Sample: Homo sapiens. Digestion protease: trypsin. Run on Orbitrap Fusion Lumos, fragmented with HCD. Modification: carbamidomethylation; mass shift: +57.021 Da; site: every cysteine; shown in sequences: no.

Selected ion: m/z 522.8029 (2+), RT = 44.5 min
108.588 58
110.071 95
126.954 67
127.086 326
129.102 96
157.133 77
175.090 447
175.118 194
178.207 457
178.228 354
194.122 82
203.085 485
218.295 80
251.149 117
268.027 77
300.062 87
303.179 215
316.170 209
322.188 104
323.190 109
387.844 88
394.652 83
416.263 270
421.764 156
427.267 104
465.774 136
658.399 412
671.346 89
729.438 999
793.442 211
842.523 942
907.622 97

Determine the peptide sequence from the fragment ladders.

Precursor m/z = 522.8029, charge = 2+, neutral mass = 1043.591 Da.

y ladder (C-terminus first), start = water + proton (19.018):
y1 175.118: +156.100 = R
y2 303.179: +128.061 = Q
y3 416.263: +113.084 = L/I
y(n) 658.399: +242.136 = a gap that may be E + L/I, or K + N (this step gives no order)
y(n) 729.438: +71.039 = A
y(n) 842.523: +113.085 = L/I
MH+ exceeds the last y ion by 202.08, corresponding to a gap that may be A + M, or D + S, or T + T (this step gives no order)

b ladder (N-terminus first), start = proton (1.007):
b2 203.085: +202.078 = a gap that may be A + M, or D + S, or T + T (this step gives no order)
b3 316.170: +113.085 = L/I

That gives [gap 202.078]LA[gap 242.136]LQR; these steps do not settle the rest. L = Leu or Ile.

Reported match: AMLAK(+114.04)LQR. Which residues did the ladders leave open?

The gap of 202.078 is AM, calculated 202.078.
The gap of 242.136 is K(+114.04), calculated 242.138.
Total: 1043.591 Da calculated, 1043.591 Da from the precursor.

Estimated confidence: 0.99
Annotation: 175.118 y1+ | 303.179 y2+ | 416.263 y3+ | 658.399 y4+ | 729.438 y5+ | 842.523 y6+ | 421.764 y6++ | 203.085 b2+ | 316.170 b3+ | 175.090 a2+ | 427.267 int. LAK(+114.04)